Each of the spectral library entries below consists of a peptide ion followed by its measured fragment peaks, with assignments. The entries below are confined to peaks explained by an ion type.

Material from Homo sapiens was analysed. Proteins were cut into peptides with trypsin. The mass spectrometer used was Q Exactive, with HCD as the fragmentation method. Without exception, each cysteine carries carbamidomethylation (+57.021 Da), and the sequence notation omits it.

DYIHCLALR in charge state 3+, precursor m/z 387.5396
86.097 : 100 (immonium L/I), 88.040 : 12 (a1+), 110.073 : 31 (immonium H), 136.077 : 19 (immonium Y), 175.121 : 26 (y1+), 251.107 : 43 (a2+), 288.205 : 12 (y2+), 298.102 : 4 (int HC),
349.193 : 5 (y8+++), 359.249 : 15 (y3+), 385.215 : 46 (y6++), 441.760 : 10 (y7++), 472.331 : 8 (y4+), 632.363 : 35 (y5+), 769.428 : 7 (y6+)
Assignment confidence: 99%

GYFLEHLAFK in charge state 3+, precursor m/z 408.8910
86.097 : 52 (immonium L/I), 110.073 : 11 (immonium H), 120.082 : 84 (immonium F), 129.104 : 18 (y1-H2O+), 130.087 : 13 (y1-NH3+), 136.077 : 81 (immonium Y), 147.115 : 18 (y1+), 193.099 : 100 (a2+),
215.141 : 5 (int LE-CO), 221.097 : 9 (b2+), 223.158 : 2 (int HL-CO), 233.168 : 34 (int FL-CO), 243.138 : 2 (int LE), 251.152 : 5 (int HL), 261.164 : 8 (int FL), 267.112 : 4 (int EH),
294.186 : 9 (y2+), 308.190 : 7 (y5++), 322.191 : 3 (int HLA), 363.706 : 6 (y6-H2O++), 365.226 : 8 (y3+), 372.710 : 2 (y6++), 429.252 : 13 (y7++), 451.232 : 5 (int EHLA),
478.308 : 8 (y4+), 502.786 : 11 (y8++), 527.265 : 4 (int FLEH), 726.406 : 4 (y6-H2O+), 744.412 : 21 (y6+)
Assignment confidence: 99%

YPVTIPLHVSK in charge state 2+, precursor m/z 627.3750
110.072 : 65 (immonium H), 129.104 : 91 (y1-H2O+), 130.088 : 24 (y1-NH3+), 136.077 : 94 (immonium Y), 147.115 : 59 (y1+), 233.126 : 33 (a2+), 261.122 : 48 (b2+), 280.171 : 23 (int PVT-H2O),
298.180 : 26 (int PVT), 360.199 : 16 (b3+), 447.278 : 21 (int PLHV), 470.276 : 18 (y4+), 545.849 : 30 (y10++), 680.420 : 100 (y6+), 793.496 : 17 (y7+), 894.549 : 67 (y8+),
993.621 : 41 (y9+)
Assignment confidence: 99%

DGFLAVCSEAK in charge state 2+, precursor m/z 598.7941
84.045 : 7 (immonium E-H2O), 84.082 : 24 (immonium K-NH3), 86.097 : 80 (immonium L/I), 120.082 : 100 (immonium F), 129.104 : 34 (y1-H2O+), 130.087 : 15 (y1-NH3+), 147.114 : 36 (y1+), 200.142 : 10 (y2-H2O+),
320.128 : 20 (b3+), 594.266 : 11 (y5+), 693.337 : 14 (y6+), 764.367 : 26 (y7+), 877.459 : 13 (y8+)
Assignment confidence: 99%

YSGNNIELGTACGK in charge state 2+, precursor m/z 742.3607
129.104 : 100 (y1-H2O+), 130.088 : 8 (y1-NH3+), 136.077 : 76 (immonium Y), 147.115 : 20 (y1+), 204.137 : 23 (y2+), 223.110 : 30 (a2+), 233.094 : 11 (b2-H2O+), 251.106 : 17 (b2+),
290.118 : 9 (b3-H2O+), 364.169 : 40 (y3+), 422.173 : 9 (b4+), 435.206 : 22 (y4+), 519.187 : 23 (b5-NH3+), 593.279 : 74 (y6+), 632.281 : 13 (b6-NH3+), 649.306 : 10 (b6+),
706.364 : 58 (y7+), 817.398 : 27 (y8-H2O+), 835.407 : 97 (y8+), 948.492 : 32 (y9+), 1062.534 : 18 (y10+), 1233.600 : 14 (y12+)
Assignment confidence: 90%